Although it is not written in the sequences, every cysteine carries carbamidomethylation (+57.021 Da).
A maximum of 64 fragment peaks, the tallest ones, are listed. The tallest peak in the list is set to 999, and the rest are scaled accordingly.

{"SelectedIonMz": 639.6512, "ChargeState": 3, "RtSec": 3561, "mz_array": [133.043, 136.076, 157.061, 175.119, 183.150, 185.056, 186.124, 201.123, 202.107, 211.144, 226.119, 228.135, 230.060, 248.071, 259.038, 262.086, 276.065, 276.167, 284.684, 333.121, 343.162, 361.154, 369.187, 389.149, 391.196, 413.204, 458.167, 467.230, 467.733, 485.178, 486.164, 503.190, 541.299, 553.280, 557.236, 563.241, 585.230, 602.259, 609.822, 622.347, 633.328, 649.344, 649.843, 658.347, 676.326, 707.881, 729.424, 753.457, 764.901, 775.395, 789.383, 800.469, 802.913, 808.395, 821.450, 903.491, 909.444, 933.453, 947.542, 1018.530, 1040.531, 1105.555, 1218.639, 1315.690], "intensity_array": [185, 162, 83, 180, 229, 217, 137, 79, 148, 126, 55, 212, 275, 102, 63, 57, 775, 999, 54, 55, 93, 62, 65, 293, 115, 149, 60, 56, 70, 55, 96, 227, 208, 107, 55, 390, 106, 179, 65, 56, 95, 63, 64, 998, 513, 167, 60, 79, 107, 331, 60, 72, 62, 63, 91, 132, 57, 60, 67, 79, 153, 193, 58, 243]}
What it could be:
1) CDLNVPLSDKVIGDDTR (0.99)
Modified residues: only the fixed ones
Mass error: +0.4 ppm
Share of listed intensity explained: 76%
Bond coverage: 14 of 16
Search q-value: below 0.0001
Species: Ectocarpus siliculosus
Order not shown by the fragments: C1-D2, G13-D14
Fragment assignments:
* 175.119 = y1
* 276.167 = y2
* 391.196 = y3
* 563.241 = y5
* 676.326 = y6
* 775.395 = y7
* 903.491 = y8
* 1018.530 = y9
* 1105.555 = y10
* 553.280 = y10^2
* 1218.639 = y11
* 609.822 = y11^2
* 1315.690 = y12
* 658.347 = y12^2
* 707.881 = y13^2
* 764.901 = y14^2
* 821.450 = y15^2
* 276.065 = b2
* 389.149 = b3
* 503.190 = b4
* 602.259 = b5
* 649.344 = y12-18^2
* 649.843 = y12-17^2
* 485.178 = b4-18
* 486.164 = b4-17
* 585.230 = b5-17
* 133.043 = a1
* 248.071 = a2
* 361.154 = a3
* 183.150 = int. PL-28
* 201.123 = int. LS
* 211.144 = int. PL
* 228.135 = int. LN
* 343.162 = int. DLN
* 413.204 = int. PLSD
* 541.299 = int. PLSDK

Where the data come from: Sampled organism(s): Ectocarpus siliculosus. Conditions of this sample: strain: Ec32; material: histones from isolated nuclei; extract: acid-extracted histones, SDS-PAGE gel band, protease digest. The enzyme used for digestion was trypsin. The instrument in this experiment was Q Exactive HF-X; ions were fragmented by HCD.